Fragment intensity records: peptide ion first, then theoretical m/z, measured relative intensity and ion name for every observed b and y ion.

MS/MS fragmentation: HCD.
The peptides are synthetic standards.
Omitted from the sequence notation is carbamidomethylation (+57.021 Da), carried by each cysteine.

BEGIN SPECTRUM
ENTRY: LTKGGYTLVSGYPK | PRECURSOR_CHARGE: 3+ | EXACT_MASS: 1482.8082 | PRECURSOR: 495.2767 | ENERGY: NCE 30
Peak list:
147.113(0.050) [y1] 215.139(0.080) [b2]
244.166(0.840) [y2] 276.145(0.030) [y5 2+]
325.679(0.050) [y6 2+] 343.234(0.020) [b3]
361.198(0.050) [b7 2+] 400.255(0.010) [b4]
407.229(0.070) [y3] 417.740(0.020) [b8 2+]
457.277(0.010) [b5] 464.250(0.230) [y4]
551.282(1.000) [y5] 620.340(0.190) [b6]
635.346(0.030) [y12 2+] 650.351(0.640) [y6]
685.869(0.040) [y13 2+] 721.388(0.300) [b7]
763.435(0.090) [y7] 834.472(0.230) [b8]
864.483(0.010) [y8] 1141.589(0.020) [y11]
END SPECTRUM

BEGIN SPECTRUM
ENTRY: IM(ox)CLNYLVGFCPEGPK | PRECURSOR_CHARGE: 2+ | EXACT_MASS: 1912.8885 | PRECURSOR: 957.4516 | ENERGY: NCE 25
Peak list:
244.166(0.020) [y2] 261.127(0.140) [b2]
301.187(0.060) [y3] 421.157(0.160) [b3]
527.282(0.200) [y5] 534.241(0.090) [b4]
648.284(0.090) [b5] 687.313(0.200) [y6]
811.348(0.190) [b6] 827.392(0.030) [y14 2+]
834.381(0.110) [y7] 891.403(1.000) [y8]
900.910(0.050) [y15 2+] 924.432(0.140) [b7]
990.471(0.520) [y9] 1023.500(0.150) [b8]
1080.522(0.020) [b9] 1103.555(0.400) [y10]
1227.590(0.040) [b10] 1266.619(0.240) [y11]
1380.662(0.330) [y12] 1387.621(0.030) [b11]
1493.746(0.100) [y13] 1653.776(0.210) [y14]
END SPECTRUM

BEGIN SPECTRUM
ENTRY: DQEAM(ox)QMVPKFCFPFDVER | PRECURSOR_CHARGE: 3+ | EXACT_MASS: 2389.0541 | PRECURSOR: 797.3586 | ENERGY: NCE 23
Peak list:
175.119(0.025) [y1] 244.093(0.250) [b2]
373.135(0.125) [b3] 381.693(0.050) [y6 2+]
444.173(0.075) [b4] 591.208(0.050) [b5]
721.350(1.000) [y11 2+] 741.315(0.050) [b12 2+]
762.378(0.175) [y6] 770.884(0.275) [y12 2+]
836.405(0.125) [y13 2+] 850.307(0.100) [b7]
900.434(0.150) [y14 2+] 909.446(0.075) [y7]
949.375(0.225) [b8] 973.952(0.225) [y15 2+]
1009.470(0.300) [y16 2+] 1073.992(0.400) [y17 2+]
END SPECTRUM

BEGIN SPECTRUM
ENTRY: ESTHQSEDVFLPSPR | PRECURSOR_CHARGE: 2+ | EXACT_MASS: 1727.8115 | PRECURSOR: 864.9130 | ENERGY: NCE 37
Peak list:
272.172(0.290) [y2] 456.257(0.830) [y4]
569.341(0.340) [y5] 583.247(0.280) [b5]
706.352(0.390) [y12 2+] 716.409(0.300) [y6]
815.477(0.700) [y7] 930.504(0.340) [y8]
1059.547(0.300) [y9] 1146.579(1.000) [y10]
1274.638(0.870) [y11]
END SPECTRUM

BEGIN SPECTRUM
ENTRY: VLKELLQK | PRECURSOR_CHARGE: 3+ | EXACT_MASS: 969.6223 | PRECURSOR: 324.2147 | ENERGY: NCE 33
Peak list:
147.113(1.000) [y1] 213.160(0.153) [b2]
275.171(0.610) [y2] 341.255(0.034) [b3]
379.742(0.271) [y6 2+] 388.255(0.627) [y3]
470.297(0.186) [b4] 501.340(0.525) [y4]
583.381(0.068) [b5] 630.382(0.966) [y5]
758.477(0.441) [y6]
END SPECTRUM